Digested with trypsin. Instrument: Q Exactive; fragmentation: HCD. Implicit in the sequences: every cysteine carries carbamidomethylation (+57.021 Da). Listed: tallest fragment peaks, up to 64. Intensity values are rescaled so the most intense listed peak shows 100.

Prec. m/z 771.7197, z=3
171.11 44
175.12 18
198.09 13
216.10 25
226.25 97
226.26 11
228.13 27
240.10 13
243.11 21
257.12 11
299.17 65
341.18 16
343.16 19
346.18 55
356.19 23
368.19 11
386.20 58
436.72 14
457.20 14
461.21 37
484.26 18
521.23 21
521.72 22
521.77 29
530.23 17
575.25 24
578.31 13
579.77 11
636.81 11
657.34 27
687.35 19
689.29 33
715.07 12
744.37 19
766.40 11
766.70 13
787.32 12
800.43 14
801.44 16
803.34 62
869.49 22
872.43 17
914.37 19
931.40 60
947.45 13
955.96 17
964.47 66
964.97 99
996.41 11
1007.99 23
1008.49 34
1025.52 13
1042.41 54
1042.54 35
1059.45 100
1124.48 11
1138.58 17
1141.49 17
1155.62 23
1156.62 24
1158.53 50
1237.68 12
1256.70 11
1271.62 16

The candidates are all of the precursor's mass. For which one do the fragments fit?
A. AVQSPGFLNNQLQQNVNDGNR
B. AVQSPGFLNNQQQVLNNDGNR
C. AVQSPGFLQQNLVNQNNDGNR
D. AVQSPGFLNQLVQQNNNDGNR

D

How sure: firm, 99%
Peaks accounted for:
b2 171.11
y1 175.12
int(QS-H2O) 198.09
int(QS) 216.10
int(VQ) 228.13
int(NQ) 243.11
int(QQ) 257.12
b3 299.17
y3 346.18
int(LNQ) 356.19
b4-H2O 368.19
b4 386.20
y8-H2O 2+ 457.20
y4 461.21
y9-H2O 2+ 521.23
y9-NH3 2+ 521.72
y9 2+ 530.23
y5 575.25
y10 2+ 579.77
int(PGFLNQ) 657.34
b7 687.35
y6 689.29
b8 800.43
y7 803.34
y8-NH3 914.37
y8 931.40
y17-NH3 2+ 955.96
y17 2+ 964.47
y17 2+ iso1 964.97
y18 2+ 1007.99
y18 2+ iso1 1008.49
b10 1042.54
y9 1059.45
b11-NH3 1138.58
y10-NH3 1141.49
b11 1155.62
b11 iso1 1156.62
y10 1158.53
y11 1271.62